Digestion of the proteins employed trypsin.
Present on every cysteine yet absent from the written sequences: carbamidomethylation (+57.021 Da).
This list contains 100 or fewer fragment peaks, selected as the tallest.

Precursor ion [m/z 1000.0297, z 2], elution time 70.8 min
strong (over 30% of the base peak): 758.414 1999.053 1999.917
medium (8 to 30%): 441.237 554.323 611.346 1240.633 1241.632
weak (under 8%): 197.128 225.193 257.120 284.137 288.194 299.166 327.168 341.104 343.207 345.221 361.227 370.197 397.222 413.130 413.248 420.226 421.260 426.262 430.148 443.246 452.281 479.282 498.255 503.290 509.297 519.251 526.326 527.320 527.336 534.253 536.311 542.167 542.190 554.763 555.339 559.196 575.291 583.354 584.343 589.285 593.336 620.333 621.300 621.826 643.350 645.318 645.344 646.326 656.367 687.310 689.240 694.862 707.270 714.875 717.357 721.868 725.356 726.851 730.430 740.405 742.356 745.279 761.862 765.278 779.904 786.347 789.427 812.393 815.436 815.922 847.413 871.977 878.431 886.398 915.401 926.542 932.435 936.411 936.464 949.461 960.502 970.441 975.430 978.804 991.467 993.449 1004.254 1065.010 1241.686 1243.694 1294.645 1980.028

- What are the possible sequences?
  GAGAIALGFPVITNQEDVAR
ID confidence: 99%

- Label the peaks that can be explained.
  1999.053 = precursor+, 758.414 = b9+, 441.237 = b6+, 554.323 = b7+, 611.346 = b8+, 1241.632 = y11+, 740.405 = b9-H2O+, 932.435 = y8+, 589.285 = y5+, 413.248 = a6+, 694.862 = y12++, 871.977 = y16++, 815.436 = y15++, 593.336 = b8-H2O+, 536.311 = b7-H2O+, 583.354 = a8+, 779.904 = y14++, 915.401 = y8-NH3+, 257.120 = b4+, 717.357 = y6+, 345.221 = y3+

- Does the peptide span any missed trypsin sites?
  Zero missed sites.

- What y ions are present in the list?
  y3, y5, y6, y8, y11, y12, y14, y15 and y16.

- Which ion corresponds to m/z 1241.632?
  Identity of m/z 1241.632: y11+ - the last 11 residues (PVITNQEDVAR), charge 1+.